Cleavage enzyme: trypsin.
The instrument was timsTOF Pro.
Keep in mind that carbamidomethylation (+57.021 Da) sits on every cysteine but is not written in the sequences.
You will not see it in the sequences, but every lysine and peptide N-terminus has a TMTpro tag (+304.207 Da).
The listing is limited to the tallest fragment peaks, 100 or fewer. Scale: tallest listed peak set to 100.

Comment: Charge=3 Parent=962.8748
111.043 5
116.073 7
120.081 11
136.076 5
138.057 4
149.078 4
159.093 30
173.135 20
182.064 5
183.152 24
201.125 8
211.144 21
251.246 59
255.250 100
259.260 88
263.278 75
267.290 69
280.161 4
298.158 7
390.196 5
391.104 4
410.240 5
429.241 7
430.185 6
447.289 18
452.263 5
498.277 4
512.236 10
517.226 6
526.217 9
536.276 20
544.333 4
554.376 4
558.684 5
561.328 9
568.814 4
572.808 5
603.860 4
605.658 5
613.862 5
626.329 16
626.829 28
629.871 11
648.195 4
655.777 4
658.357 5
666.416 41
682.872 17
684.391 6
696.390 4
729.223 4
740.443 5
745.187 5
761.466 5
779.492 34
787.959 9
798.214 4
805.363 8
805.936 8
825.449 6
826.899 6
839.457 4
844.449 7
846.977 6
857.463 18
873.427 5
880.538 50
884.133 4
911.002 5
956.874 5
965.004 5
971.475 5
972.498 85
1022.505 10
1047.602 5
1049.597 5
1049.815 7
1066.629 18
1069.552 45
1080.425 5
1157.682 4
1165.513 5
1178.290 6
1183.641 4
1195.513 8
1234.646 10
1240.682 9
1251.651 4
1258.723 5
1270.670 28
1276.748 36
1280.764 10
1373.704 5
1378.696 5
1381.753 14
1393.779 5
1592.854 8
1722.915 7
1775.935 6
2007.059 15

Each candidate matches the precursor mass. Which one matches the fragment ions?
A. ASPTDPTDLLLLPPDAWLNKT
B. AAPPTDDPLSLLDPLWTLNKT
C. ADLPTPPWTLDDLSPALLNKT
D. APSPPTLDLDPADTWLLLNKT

B

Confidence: near certain
Fragment annotation: 159.09: immonium W; 447.29: b2; 544.33: b3; 629.87: y8-H2O^2+; 666.42: y3; 696.39: y9^2+; 779.49: y4; 839.46: b6-H2O; 857.46: b6; 880.54: y5; 956.87: parent-H2O^3+; 972.50: b7; 1049.60: y6-NH3; 1066.63: y6; 1069.55: b8; 1251.65: b10-H2O; 1258.72: y8-H2O; 1276.75: y8; 1592.85: b13-H2O; 2007.06: b16